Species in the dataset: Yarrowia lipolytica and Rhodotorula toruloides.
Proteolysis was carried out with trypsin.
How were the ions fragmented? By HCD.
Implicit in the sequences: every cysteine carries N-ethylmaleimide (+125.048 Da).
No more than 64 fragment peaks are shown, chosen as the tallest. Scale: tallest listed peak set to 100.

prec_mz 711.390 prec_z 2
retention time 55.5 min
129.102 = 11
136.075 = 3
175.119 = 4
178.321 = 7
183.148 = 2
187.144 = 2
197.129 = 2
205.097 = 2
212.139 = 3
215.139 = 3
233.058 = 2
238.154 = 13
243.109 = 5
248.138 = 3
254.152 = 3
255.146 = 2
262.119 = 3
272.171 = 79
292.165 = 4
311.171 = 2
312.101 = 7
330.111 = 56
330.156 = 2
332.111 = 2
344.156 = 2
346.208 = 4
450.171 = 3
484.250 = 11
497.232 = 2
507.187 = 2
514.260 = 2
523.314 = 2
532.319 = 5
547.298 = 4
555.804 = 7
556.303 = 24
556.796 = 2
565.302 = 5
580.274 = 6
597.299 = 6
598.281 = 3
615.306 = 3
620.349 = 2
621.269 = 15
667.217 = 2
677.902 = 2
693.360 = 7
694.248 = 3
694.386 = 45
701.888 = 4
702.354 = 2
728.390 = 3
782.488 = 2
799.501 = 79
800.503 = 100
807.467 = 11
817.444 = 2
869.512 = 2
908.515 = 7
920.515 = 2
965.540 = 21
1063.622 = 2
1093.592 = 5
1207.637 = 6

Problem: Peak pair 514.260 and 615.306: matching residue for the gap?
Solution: A difference of 101.046 is observed; it matches threonine (T), residue mass 101.048.

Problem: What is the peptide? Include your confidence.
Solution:
* ITNQGTLPIPDPR (almost certain, 99%)

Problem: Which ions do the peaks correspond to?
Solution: 175.119 [y1], 187.144 [a2], 197.129 [b2-H2O], 215.139 [b2], 255.146 [y2-NH3], 272.171 [y2], 311.171 [b3-H2O], 344.156 [internal-TNQ], 484.250 [y4], 497.232 [b5-NH3], 514.260 [b5], 547.298 [y10++], 597.299 [b6-H2O], 598.281 [b6-NH3], 615.306 [b6], 694.386 [y6], 728.390 [b7], 807.467 [y7], 908.515 [y8], 920.515 [b9-H2O], 965.540 [y9], 1093.592 [y10], 1207.637 [y11]

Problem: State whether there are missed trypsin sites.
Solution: No missed sites.

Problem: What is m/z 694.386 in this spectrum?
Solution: That's y6 at m/z 694.386, in other words the last 6 residues (PIPDPR), charge 1+.